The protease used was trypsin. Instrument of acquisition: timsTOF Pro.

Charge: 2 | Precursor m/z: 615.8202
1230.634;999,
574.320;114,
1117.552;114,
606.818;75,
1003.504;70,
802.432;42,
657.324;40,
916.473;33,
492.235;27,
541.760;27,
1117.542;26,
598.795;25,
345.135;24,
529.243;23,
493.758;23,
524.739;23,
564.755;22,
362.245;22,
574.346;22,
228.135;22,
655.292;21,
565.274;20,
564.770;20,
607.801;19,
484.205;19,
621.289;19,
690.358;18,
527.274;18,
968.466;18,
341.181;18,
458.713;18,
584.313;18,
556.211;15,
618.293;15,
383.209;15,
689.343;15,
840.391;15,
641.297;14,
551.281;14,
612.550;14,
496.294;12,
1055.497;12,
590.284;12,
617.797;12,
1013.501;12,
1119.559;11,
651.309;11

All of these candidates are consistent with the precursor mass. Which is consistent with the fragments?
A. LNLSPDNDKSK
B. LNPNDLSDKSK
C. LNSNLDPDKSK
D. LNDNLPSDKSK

Option C. Matched b and y ions per candidate: 4 for A, 4 for B, 9 for C and 4 for D.

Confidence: almost certain
Assignments: 228.135 -> b2; 341.181 -> internal-PDK; 362.245 -> y3; 574.320 -> y5; 606.818 -> prec-H2O++; 657.324 -> b6; 689.343 -> y6; 802.432 -> y7; 916.473 -> y8; 1003.504 -> y9; 1117.552 -> y10; 1230.634 -> prec